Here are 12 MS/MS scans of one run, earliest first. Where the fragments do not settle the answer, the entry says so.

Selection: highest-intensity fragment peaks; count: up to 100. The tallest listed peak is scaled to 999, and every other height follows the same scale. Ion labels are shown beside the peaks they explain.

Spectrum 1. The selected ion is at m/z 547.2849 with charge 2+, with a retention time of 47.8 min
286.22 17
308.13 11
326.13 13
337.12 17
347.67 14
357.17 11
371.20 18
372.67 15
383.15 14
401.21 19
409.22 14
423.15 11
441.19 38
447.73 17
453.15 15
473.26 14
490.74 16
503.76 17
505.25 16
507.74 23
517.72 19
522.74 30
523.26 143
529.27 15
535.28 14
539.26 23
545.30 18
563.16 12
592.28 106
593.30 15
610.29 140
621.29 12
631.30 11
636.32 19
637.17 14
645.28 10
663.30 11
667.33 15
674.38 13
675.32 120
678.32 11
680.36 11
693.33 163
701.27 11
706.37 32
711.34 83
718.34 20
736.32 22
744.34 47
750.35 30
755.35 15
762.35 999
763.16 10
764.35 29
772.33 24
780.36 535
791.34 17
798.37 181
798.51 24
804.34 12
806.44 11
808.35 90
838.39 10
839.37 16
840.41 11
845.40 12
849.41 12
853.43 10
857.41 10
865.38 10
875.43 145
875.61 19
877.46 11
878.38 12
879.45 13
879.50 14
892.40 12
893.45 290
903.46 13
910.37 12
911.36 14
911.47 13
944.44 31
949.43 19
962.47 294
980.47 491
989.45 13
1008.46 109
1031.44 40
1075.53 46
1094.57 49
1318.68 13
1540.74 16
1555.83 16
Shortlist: unidentified

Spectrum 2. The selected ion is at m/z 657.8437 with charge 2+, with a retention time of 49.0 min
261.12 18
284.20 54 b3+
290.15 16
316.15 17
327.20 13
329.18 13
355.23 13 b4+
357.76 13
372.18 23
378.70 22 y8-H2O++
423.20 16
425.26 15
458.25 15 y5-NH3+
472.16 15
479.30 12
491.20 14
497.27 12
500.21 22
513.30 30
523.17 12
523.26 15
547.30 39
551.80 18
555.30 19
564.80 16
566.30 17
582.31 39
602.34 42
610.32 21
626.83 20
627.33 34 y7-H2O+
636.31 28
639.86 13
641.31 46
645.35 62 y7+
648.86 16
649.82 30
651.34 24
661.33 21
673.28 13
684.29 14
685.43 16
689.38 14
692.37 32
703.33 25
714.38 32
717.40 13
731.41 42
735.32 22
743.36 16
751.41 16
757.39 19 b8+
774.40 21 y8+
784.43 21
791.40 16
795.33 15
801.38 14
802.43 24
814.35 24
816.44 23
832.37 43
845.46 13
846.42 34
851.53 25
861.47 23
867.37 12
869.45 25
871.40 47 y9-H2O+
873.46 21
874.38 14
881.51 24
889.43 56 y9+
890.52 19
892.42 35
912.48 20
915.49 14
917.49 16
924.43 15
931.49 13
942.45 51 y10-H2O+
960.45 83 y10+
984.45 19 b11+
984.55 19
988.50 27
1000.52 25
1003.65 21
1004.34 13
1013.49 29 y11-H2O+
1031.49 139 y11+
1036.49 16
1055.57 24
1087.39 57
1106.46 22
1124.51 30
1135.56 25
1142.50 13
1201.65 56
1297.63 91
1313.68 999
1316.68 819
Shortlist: {"GILAADEST(-h2o)GSIAK": 0.15, "GILAADES(-h2o)TGSIAK": 0.10, "GILAADESTGS(-h2o)IAK": 0.10, "another sequence or form": 0.65}

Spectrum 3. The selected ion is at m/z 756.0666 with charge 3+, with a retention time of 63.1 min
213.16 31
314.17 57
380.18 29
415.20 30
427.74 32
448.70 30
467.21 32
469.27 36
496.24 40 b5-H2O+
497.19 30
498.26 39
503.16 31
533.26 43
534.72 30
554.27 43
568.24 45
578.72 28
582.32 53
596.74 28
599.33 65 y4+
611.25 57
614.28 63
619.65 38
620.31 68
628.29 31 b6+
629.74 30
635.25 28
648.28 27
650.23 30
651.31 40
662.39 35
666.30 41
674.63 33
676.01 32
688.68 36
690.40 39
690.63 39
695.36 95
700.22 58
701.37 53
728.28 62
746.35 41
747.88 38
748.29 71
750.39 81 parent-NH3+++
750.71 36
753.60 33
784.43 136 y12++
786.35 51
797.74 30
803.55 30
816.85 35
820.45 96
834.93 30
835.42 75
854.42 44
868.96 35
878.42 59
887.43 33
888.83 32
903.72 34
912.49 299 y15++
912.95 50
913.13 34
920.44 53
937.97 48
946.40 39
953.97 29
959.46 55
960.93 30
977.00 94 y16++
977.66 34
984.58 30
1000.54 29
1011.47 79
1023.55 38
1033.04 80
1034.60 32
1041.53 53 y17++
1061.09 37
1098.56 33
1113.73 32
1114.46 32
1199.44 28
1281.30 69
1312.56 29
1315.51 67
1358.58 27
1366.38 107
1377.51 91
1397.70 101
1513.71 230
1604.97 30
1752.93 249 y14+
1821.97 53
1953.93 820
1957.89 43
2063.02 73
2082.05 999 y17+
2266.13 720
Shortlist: {"ALEEANADLEVKIRDW(ox)HLK": 0.35, "another sequence or form": 0.65}

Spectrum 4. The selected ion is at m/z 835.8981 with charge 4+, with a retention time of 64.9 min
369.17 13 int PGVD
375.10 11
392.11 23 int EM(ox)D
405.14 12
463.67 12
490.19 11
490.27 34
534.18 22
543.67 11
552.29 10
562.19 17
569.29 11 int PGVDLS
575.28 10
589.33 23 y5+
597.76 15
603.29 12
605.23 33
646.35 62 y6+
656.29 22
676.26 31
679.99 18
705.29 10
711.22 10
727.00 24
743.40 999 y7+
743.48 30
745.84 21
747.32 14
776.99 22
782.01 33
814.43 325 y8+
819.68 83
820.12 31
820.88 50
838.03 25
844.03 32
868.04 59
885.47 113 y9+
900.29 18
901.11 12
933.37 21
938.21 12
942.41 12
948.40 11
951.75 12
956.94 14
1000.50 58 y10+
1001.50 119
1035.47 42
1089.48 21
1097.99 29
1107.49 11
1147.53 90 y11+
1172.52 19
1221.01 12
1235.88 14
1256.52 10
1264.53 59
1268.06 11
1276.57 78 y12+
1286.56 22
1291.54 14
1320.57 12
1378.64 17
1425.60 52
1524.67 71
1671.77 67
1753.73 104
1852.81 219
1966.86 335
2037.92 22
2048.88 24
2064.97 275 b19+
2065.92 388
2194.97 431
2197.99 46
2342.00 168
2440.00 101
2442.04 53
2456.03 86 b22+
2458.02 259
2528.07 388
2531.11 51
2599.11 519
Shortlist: {"NHEEEMLALR(me)GQTGGDVNVEM(ox)DAAPGVDLSR": 0.10, "NHEEEMLALRGQTGGD(me)VNVEM(ox)DAAPGVDLSR": 0.05, "NHE(me)EEMLALRGQTGGDVNVEM(ox)DAAPGVDLSR": 0.05, "NHEE(me)EMLALRGQTGGDVNVEM(ox)DAAPGVDLSR": 0.05, "another sequence or form": 0.75}

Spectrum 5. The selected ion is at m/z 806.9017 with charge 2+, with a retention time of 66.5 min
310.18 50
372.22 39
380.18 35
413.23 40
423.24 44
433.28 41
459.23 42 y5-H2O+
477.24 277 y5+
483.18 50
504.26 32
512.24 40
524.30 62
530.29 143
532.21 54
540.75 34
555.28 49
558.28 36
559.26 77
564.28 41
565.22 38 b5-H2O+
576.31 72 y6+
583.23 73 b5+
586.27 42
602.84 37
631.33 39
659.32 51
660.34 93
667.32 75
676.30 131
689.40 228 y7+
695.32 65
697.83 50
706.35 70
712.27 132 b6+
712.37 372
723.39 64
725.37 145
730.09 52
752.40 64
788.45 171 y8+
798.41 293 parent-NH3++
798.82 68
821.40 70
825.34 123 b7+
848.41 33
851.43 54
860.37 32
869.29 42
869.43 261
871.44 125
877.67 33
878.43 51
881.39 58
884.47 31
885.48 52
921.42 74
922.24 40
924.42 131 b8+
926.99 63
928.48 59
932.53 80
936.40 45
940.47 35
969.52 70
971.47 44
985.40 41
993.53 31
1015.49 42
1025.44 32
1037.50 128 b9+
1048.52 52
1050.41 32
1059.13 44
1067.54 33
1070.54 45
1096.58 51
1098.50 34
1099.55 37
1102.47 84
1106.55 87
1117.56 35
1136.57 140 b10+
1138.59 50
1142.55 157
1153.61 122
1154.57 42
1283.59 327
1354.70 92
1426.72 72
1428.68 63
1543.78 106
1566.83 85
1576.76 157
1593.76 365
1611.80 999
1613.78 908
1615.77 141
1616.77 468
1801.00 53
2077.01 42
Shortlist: {"KSDIDEIVLVGGSTR, carrying an aluminium ion in place of three protons (+23.958 Da) at an undetermined site": 0.40, "another sequence or form": 0.60}

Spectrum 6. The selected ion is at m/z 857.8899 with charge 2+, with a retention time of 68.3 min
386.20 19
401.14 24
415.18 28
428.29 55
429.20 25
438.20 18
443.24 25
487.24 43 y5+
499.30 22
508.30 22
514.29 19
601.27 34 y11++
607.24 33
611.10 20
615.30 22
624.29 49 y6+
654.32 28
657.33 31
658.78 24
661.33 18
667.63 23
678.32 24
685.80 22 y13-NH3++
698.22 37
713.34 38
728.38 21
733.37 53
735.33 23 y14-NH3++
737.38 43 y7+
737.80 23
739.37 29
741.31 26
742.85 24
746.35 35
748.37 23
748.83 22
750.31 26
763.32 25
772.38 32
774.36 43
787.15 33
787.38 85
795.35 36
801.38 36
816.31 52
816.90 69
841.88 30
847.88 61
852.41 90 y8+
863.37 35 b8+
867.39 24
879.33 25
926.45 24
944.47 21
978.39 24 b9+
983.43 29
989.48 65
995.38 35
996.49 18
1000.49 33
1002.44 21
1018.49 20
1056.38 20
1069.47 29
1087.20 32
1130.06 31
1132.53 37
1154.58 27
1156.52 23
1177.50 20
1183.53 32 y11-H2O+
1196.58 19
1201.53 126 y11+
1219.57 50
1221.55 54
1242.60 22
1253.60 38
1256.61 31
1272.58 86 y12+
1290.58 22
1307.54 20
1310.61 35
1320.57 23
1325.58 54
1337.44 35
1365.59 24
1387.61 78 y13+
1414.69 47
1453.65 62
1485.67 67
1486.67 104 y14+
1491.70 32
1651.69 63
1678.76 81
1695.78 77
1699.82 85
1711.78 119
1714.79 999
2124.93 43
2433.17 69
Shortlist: {"IDVDAPDIDIHGPDAK + an aluminium ion in place of three protons (+23.958 Da) (site open)": 0.40, "another sequence or form": 0.60}

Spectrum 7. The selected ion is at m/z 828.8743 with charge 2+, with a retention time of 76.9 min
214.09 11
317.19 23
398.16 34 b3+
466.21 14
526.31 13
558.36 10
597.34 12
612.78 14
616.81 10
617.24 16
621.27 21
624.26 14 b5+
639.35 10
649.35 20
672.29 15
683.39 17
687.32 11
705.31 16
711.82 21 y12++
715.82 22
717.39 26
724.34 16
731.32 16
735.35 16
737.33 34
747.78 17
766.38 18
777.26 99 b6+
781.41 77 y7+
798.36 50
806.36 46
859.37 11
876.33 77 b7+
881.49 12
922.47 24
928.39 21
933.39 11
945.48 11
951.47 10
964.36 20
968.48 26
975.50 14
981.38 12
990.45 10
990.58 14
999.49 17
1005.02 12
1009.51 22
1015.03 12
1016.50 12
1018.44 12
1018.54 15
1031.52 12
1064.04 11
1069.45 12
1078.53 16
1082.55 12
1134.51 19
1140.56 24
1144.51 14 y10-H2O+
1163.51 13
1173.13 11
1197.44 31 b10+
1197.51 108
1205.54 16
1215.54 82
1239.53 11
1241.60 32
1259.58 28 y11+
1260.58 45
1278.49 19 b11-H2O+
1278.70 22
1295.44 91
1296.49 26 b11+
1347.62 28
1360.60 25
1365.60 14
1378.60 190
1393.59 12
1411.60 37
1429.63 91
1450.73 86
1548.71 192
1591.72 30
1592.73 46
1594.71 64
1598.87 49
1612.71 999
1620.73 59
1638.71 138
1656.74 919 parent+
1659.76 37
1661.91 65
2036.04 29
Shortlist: {"SFYPEEVSSM(ox)VLTK + an aluminium ion in place of three protons (+23.958 Da) (site open)": 0.40, "another sequence or form": 0.60}

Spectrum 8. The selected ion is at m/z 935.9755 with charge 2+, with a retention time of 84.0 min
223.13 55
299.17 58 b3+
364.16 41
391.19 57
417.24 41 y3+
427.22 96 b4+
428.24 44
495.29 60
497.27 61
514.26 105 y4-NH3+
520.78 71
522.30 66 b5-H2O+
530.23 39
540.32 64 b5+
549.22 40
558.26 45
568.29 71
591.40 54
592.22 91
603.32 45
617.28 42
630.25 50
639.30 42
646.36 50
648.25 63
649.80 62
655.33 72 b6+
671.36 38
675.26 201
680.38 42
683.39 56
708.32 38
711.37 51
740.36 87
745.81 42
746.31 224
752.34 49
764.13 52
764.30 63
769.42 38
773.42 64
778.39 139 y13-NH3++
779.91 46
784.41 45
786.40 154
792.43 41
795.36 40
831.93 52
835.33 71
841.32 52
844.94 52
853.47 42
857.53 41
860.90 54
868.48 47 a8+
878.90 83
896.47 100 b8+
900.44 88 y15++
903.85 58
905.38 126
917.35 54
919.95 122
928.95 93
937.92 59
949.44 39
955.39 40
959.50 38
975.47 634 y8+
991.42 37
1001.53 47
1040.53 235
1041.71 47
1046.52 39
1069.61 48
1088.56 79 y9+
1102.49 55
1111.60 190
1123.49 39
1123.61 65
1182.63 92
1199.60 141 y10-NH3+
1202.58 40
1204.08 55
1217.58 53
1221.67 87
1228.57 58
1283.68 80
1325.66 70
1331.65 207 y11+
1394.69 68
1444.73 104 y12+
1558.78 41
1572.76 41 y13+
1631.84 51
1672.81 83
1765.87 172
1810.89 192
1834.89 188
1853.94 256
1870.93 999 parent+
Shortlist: {"ANLQIDQIN(deam)TDLNLER": 0.45, "ANLQIDQINTDLN(deam)LER": 0.15, "another sequence or form": 0.40}

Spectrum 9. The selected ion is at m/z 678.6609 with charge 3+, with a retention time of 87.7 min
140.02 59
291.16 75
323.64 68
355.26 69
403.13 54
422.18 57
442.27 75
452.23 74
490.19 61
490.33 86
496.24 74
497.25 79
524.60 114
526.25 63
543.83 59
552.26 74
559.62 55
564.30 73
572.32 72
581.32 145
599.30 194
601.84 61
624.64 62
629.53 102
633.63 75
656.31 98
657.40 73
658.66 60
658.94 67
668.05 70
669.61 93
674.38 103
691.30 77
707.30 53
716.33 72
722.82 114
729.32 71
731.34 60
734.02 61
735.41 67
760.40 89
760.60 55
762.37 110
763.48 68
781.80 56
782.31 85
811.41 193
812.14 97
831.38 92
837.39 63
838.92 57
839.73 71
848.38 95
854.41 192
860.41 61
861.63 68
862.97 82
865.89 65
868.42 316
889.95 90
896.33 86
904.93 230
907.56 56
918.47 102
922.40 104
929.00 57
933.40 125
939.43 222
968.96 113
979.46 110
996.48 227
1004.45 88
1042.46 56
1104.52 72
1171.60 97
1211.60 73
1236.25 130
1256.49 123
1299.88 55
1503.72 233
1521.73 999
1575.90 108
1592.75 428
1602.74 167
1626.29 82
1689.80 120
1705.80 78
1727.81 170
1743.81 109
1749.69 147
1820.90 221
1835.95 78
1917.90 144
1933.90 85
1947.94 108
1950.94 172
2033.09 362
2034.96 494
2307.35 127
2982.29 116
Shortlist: no confident match

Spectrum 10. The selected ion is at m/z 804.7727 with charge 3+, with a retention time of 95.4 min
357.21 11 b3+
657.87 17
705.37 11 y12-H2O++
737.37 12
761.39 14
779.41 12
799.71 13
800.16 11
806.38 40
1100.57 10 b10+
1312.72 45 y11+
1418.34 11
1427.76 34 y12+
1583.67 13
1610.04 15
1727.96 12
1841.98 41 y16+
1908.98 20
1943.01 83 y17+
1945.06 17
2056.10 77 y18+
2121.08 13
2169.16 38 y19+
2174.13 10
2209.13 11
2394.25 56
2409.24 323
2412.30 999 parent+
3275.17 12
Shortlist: {"DKILTATIEN(deam)NRVILEIDNAR": 0.75, "another sequence or form": 0.25}

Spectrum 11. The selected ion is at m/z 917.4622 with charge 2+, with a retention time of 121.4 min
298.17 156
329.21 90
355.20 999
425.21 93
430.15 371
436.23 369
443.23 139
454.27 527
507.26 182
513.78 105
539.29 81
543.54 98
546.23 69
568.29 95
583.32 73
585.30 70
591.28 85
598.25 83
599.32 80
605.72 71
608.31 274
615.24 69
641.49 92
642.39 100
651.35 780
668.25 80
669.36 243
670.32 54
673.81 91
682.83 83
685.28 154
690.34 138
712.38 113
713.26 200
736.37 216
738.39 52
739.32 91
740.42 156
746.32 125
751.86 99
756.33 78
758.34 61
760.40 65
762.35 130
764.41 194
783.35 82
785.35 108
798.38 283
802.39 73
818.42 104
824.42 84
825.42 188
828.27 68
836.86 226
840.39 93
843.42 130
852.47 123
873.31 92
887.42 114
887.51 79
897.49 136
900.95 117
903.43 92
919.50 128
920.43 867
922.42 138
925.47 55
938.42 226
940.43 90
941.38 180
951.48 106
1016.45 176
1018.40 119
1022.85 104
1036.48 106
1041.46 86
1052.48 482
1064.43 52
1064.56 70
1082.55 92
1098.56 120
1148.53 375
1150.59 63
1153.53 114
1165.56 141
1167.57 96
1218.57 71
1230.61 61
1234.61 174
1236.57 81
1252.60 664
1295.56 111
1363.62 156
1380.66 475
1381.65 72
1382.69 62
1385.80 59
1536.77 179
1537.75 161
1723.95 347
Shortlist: not identified

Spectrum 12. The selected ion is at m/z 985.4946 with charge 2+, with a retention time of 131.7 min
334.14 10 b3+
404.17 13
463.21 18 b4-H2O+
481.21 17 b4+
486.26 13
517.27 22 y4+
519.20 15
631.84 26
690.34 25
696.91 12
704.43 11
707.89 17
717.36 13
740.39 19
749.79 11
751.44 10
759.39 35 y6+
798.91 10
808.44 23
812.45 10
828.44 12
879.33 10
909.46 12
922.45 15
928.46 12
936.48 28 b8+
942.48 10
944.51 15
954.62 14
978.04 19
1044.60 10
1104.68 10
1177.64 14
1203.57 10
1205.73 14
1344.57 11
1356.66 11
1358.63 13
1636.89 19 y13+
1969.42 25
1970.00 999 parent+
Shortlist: {"(fo)-FASFIDKVQFLEQQNK": 0.30, "FAS(fo)FIDKVQFLEQQNK": 0.05, "another sequence or form": 0.65}

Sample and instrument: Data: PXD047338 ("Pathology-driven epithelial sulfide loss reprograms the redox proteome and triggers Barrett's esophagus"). Sample organism: Homo sapiens. The study examines protein persulfidation and total proteome changes in esophageal epithelium across healthy squamous, reflux-exposed (GERD) and metaplastic (Barrett's esophagus) tissue from patients. Experimental models altering hydrogen sulfide levels are also used. The sample: material: esophageal biopsy. Proteins were cut into peptides with trypsin. These spectra were measured on timsTOF Pro 2.